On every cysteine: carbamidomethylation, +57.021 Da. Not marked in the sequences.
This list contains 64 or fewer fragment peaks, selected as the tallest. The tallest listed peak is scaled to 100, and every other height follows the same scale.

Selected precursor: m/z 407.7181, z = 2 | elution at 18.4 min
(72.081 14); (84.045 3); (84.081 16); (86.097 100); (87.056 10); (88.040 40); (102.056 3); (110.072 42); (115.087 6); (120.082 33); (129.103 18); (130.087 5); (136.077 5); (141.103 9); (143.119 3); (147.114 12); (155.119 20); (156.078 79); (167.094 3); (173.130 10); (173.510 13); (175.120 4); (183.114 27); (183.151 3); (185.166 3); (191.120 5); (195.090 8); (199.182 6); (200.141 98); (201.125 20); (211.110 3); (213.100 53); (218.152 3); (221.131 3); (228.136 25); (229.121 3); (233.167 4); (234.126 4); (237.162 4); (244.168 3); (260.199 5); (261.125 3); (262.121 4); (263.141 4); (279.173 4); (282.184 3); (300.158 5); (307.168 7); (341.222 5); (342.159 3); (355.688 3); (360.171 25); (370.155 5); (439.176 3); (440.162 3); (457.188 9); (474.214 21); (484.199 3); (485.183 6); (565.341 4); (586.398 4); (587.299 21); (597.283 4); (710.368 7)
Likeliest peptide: NLLNFGH (0.98)
Modifications: none
Calculated mass: 813.4133 Da
Explained intensity: 62%
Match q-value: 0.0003
Protein match: Pentafunctional AROM polypeptide (ARO1, P08566)
Measured neutral mass: 813.422 Da
Specificity: one end was not made by the enzyme
Fragment matches: imm. L/I at 86.097; a2 at 200.141; y1 at 156.078; y2 at 213.100; imm. H at 110.072; imm. F at 120.082; y3 at 360.171; b2 at 228.136; y4 at 474.214; y5 at 587.299; a1 at 87.056; y4-NH3 at 457.188; y2-H2O at 195.090; b3 at 341.222; internal-NF at 262.121; internal-NF-CO at 234.126; y3-H2O at 342.159; b2-NH3 at 211.110

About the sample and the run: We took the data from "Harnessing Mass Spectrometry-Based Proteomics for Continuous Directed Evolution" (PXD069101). Organism(s): Saccharomyces cerevisiae. The sample: method: nano C18 LC, Orbitrap Fusion DDA, label-free. The protein sample was treated with trypsin for digestion. The fragmentation method was HCD.